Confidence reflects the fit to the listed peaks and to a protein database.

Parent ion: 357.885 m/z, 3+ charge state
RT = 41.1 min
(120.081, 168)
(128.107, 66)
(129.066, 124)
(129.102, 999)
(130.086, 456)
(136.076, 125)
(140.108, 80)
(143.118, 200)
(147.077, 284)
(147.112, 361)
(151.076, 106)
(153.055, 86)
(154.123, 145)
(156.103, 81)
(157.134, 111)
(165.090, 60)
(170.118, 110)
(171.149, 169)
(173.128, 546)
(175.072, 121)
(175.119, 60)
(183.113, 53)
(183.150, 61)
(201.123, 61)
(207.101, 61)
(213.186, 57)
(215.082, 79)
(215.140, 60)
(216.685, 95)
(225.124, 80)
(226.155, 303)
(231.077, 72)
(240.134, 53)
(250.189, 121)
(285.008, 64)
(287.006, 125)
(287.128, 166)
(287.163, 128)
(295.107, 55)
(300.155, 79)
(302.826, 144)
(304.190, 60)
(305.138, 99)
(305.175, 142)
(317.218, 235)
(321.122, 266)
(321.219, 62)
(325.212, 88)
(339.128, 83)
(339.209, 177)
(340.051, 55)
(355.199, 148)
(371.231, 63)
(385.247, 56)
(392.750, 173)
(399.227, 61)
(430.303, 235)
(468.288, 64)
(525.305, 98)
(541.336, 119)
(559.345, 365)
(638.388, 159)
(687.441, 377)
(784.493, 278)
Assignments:
  147.112 y1
  317.218 y3
  430.303 y4
  559.345 y5
  687.441 y6
  784.493 y7
  392.750 y7^2+
  175.072 b2
  129.102 y1-H2O
  130.086 y1-NH3
  541.336 y5-H2O
  147.077 a2
  300.155 int ELG
  355.199 int PKE
  371.231 int KEL
  525.305 int PKELG
  638.388 int PKELGL
Putative peptide: SSIPKELGLK (confidence 99%)
Formula: C48H86N12O15 | Intensity explained: 46% | Backbone bonds with an ion: 7 of 9 | Precursor neutral mass: 1070.633 Da | Residues whose order the peaks leave open: G8-L9

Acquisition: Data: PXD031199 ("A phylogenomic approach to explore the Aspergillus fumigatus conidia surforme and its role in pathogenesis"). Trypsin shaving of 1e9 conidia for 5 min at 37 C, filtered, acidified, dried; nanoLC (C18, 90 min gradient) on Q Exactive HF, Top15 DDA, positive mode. Sample details: material: conidial surface peptides (trypsin shaving); medium: potato dextrose agar. Digestion protease: trypsin. Spectra were acquired on Q Exactive HF.